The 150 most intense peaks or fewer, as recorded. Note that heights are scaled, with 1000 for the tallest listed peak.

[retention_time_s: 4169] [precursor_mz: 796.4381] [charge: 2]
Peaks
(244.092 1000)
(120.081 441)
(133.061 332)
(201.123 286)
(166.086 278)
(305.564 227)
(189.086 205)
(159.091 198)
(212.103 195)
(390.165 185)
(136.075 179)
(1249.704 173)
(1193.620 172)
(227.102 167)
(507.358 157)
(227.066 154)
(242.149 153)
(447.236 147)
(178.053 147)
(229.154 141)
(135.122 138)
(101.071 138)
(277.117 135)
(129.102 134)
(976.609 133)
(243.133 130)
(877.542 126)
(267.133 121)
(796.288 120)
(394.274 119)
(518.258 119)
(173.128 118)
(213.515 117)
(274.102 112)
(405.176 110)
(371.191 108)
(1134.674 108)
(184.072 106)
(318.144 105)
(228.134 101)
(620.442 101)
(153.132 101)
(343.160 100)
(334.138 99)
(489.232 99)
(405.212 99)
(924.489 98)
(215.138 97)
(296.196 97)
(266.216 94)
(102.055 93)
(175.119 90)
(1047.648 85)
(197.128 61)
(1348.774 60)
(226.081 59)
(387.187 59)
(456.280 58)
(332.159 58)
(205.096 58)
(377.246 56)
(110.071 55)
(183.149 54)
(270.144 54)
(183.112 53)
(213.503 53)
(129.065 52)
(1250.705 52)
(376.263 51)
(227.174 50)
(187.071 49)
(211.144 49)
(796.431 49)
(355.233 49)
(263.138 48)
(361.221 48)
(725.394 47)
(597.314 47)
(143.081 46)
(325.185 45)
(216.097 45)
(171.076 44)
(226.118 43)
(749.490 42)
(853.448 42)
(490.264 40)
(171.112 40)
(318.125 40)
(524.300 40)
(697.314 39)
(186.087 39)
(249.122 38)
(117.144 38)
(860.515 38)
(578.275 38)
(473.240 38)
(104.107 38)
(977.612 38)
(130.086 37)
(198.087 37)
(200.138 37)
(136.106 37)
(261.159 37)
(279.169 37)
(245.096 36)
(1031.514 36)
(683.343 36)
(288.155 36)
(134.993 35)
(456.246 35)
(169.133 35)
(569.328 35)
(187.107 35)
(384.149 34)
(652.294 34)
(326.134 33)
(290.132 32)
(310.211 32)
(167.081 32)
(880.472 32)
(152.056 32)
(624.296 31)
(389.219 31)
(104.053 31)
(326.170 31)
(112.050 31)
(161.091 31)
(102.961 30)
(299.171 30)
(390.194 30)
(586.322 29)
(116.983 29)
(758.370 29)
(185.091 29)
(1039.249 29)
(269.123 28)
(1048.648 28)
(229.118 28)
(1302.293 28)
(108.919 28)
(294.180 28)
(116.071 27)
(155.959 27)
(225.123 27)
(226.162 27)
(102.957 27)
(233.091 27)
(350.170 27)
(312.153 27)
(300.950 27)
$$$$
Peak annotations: 153.132 y1 +K[+6.0201] | 266.216 y2 +L | 394.274 y3 +Q | 507.358 y4 +L | 620.442 y5 +L | 749.490 y6 +E | 877.542 y7 +Q | 976.609 y8 +V | 1047.648 y9 +A | 1134.674 y10 +S | 1249.704 y11 +D | 1348.774 y12 +V | 244.092 b2 +DQ | 343.160 b3 +V | 135.122 y1-H2O | 136.106 y1-NH3 | 376.263 y3-H2O | 377.246 y3-NH3 | 860.515 y7-NH3 | 226.081 b2-H2O | 227.066 b2-NH3 | 326.134 b3-NH3 | 697.314 b7-H2O | 216.097 a2 | 796.431 precursor++ | 274.102 DSA internal | 299.171 AVQ internal | 355.233 LLQ internal | 371.191 QEL internal | 101.071 Imm-Q | 102.055 Imm-E | 245.096 b2 isotope | 977.612 y8 isotope | 1048.648 y9 isotope | 1250.705 y11 isotope
Possible identities:
- DQVDSAVQELLQLK[+6.0201]: firm, 99%
PTMs: a heavy SILAC label on K14; Formula: C62[13C]6H116N18O25; Calculated monoisotopic mass: 1590.8560 Da; Mass error: +3.5 ppm; Explained intensity: 31%; Cleavages seen: 12 of 13; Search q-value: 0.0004; Source protein: Bifunctional glutamate/proline--tRNA ligase (Eprs1, Q8CGC7); Residues: 926-939; Species: Mus musculus; Neutral mass: 1590.862 Da; Stretches of unproven order: D1-Q2

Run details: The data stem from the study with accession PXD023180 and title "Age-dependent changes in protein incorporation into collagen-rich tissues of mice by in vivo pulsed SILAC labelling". The origin of the sample is Mus musculus. Sample conditions: treatment: pulsed SILAC heavy lysine diet. The sample was digested using trypsin. Fragmentation mode: HCD.